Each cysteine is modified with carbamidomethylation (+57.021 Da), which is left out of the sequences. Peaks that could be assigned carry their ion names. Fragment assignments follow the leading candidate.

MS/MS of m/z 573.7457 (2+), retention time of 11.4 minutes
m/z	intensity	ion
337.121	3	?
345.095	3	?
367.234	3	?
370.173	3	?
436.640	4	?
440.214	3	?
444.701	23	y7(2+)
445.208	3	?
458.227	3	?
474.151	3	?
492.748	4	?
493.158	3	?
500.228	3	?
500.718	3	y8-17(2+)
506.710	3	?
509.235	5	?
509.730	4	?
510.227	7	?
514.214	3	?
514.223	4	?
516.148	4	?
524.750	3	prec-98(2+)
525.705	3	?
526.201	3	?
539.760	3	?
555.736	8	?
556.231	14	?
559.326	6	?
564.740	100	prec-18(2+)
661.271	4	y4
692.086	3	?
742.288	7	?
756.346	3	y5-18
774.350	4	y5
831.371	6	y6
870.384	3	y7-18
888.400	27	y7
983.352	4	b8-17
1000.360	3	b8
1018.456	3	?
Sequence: EEGGLY(+79.97)RDK
Probability: 0.99
Could also be: none close
Molecular formula: C45H72N13O20P; Calculated mass: 1145.4754 Da; Precursor error: +1.2 ppm; Explained intensity: 61%; Backbone bonds with an ion: 5 of 8; Source protein: Protein misato homolog 1 (MSTO1, Q9BUK6); Protein positions: 81-89; Organism: Homo sapiens; Observed mass: 1145.477 Da

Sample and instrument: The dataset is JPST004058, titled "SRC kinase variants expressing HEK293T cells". Organism of origin: Homo sapiens. Digest: trypsin.